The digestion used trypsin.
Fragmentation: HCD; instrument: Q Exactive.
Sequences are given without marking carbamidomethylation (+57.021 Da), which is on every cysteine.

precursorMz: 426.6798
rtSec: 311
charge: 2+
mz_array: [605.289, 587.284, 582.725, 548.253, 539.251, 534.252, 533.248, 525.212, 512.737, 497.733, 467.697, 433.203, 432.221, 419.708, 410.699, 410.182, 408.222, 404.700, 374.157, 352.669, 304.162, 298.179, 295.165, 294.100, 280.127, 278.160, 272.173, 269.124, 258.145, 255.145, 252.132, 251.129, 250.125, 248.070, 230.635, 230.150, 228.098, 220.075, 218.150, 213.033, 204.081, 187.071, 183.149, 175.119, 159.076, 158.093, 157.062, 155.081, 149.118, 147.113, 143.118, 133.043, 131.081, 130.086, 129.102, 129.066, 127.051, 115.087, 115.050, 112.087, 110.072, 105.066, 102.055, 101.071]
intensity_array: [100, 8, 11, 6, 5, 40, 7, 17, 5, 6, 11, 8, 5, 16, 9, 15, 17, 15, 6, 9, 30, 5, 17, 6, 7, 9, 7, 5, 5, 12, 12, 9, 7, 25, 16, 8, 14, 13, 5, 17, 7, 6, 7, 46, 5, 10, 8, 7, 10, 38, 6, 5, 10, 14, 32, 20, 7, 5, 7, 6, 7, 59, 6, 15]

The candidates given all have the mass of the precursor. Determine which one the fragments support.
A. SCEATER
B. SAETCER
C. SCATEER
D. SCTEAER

C: SCATEER. Matched b and y ions stand at 4 for A, 3 for B, 6 for C and 4 for D.

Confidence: 98%
Fragment annotation:
y5: 605.289
y1: 175.119
y4: 534.252
y2: 304.162
b2: 248.070
a2: 220.075
y1-NH3: 158.093
y5-H2O: 587.284
y3: 433.203
immonium E: 102.055
y6-H2O++: 374.157
immonium R-NH3: 112.087
immonium C(cam): 133.043